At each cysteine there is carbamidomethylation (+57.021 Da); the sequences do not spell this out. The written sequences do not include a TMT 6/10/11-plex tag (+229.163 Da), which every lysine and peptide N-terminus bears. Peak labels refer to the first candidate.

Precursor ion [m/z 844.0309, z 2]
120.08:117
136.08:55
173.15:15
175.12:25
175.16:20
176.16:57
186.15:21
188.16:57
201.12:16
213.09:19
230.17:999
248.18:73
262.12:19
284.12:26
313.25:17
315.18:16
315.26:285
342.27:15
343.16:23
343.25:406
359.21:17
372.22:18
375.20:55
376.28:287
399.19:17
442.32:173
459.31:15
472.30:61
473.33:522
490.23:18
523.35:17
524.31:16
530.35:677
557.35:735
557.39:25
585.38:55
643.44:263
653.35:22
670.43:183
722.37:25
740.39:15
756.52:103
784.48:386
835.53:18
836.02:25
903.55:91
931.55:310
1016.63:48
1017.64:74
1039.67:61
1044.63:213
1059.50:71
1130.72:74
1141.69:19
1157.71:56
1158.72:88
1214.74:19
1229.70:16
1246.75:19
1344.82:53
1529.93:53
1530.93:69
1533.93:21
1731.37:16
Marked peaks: y1 +K (376.28), y2 +P (473.33), y3 +G (530.35), y4 +I (643.44), y5 +L (756.52), y7 +NF (1017.64), y8 +L (1130.72), y10 +VD (1344.82), b1 +I (343.25), b2 +V (442.32), b3 +D (557.35), b4 +L (670.43), b5 +N (784.48), b6 +F (931.55), b7 +L (1044.63), b8 +I (1157.71), b9 +G (1214.74), a1 (315.26), a6 (903.55), a7 (1016.63), prec-NH3++ (835.53), int. NF (262.12), int. DLN (343.16), int. LNF (375.20), int. DLNF (490.23), immonium F (120.08), tag ion (230.17)
Best hit: IVDLNFLIGPK [secure]
Modified residues: only the fixed ones
Calculated mass: 1686.0486 Da
Mass error: -0.8 ppm
Bonds covered: 10 of 10
Protein: General transcription and DNA repair factor IIH helicase/translocase subunit XPB (ERCC3, P19447)
Position in protein: 477-487
Protein's organism: Homo sapiens
Neutral mass: 1686.047 Da
Order taken from the database: none

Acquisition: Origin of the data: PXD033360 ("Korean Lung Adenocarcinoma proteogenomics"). The specimen is from Homo sapiens. Recorded for this sample: material: lung tissue; clinical group: never-smoker lung adenocarcinoma without EGFR or ALK alteration; extract: tryptic peptides, high-pH reversed-phase fraction, global proteome; fraction: 5. The protease used was trypsin. Instrument and fragmentation method: Q Exactive, HCD.